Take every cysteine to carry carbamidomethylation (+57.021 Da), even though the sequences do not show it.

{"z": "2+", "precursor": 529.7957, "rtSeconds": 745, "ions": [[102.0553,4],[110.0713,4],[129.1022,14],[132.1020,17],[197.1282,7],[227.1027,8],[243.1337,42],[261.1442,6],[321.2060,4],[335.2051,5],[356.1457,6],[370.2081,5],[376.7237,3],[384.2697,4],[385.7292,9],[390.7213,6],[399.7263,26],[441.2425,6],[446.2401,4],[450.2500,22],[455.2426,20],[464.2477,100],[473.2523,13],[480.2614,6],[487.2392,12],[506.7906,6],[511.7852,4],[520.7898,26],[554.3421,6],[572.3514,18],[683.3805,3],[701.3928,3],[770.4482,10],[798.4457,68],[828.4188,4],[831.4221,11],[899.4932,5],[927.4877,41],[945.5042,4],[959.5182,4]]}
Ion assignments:
- b8++, 464.2477
- b7, 798.4457
- y2-H2O, 243.1337
- b8, 927.4877
- p-H2O++, 520.7898
- b7++, 399.7263
- b8-H2O++, 455.2426
- b5, 572.3514
- y1, 132.1020
- y4, 487.2392
- y7, 831.4221
- a7, 770.4482
- PE internal, 227.1027
- PEE internal, 356.1457
- y8++, 480.2614
- y2, 261.1442
- b7-H2O++, 390.7213
- b5-H2O, 554.3421
- b6++, 335.2051
- a8, 899.4932
- b3, 384.2697
- y8, 959.5182
- imm(E), 102.0553
Possible identities:
1) VKRTSPEEL, probability 99%
Mods: none | Formula: C45H79N13O16 | Calculated mass: 1057.5768 Da | Precursor error: +0.1 ppm | Cleavages seen: 7 of 8 | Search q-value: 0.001 | Precursor neutral mass: 1057.577 Da

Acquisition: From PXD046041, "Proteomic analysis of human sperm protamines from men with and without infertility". Organism(s): Homo sapiens. Digestion of the proteins employed chymotrypsin. MS used: Orbitrap Fusion Lumos.